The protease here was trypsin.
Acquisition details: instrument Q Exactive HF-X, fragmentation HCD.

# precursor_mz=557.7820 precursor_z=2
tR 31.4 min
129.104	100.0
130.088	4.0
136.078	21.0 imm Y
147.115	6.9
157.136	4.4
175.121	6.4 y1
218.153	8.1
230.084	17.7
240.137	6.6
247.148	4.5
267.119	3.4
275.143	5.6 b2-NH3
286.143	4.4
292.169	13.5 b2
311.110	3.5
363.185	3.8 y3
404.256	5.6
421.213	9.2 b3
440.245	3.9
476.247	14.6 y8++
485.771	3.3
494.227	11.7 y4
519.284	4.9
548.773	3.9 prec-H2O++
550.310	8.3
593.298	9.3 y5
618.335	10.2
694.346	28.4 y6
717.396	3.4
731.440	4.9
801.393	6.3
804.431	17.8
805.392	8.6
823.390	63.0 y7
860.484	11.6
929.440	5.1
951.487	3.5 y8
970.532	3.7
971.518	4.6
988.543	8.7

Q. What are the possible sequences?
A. YKETVMMGR (secure, 99%)

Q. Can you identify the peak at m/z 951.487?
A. The signal at m/z 951.487 corresponds to y8, namely the last 8 residues (KETVMMGR), charge 1+.

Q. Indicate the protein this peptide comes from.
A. Adenylosuccinate lyase (purB, A0AB35FYQ4, Leuconostoc gelidum), residues 131 to 139; number of other genes with the same peptide: 1.